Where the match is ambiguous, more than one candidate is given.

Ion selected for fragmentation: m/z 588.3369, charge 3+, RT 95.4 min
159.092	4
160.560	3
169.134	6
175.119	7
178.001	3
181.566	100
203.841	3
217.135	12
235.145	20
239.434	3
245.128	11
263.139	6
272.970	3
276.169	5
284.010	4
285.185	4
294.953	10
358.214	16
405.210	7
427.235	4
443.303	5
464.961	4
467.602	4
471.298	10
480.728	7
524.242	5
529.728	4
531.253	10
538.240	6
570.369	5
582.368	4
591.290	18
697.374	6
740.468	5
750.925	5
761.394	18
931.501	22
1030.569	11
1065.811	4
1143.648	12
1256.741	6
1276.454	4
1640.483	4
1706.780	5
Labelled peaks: Imm-W 159.092, y1 175.119, a2 235.145, b2-H2O 245.128, b2 263.139, y2 276.169, internal PFL 358.214, y3 405.210, internal PFLL 471.298, internal PFLLV 570.369, y4 591.290, internal PFLLVK[Acetyl] 740.468, y5 761.394, y6 931.501, y7 1030.569, y8 1143.648, y9 1256.741
Likeliest peptide: VYPFLLVK[Acetyl]K[Acetyl]WETR - very likely, 90%
Molecular formula: C87H131N19O20
Precursor mass error: +4.0 ppm
Bonds covered: 10 of 12
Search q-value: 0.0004
Source protein: TATA-binding protein-associated factor MOT1 (MOT1, P32333)
Position in protein: 49-61
Neutral mass: 1761.989 Da
Order taken from the database: V1-Y2, P3-F4

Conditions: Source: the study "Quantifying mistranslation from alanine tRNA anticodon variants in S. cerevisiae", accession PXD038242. Sample from Saccharomyces cerevisiae. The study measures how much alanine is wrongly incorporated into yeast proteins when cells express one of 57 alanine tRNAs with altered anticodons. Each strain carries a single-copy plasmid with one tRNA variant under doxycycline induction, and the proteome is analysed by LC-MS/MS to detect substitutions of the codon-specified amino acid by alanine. Experimental condition: material: cells; medium: medium lacking leucine and uracil. Proteolysis: trypsin. Instrument and fragmentation method: Orbitrap Eclipse, HCD.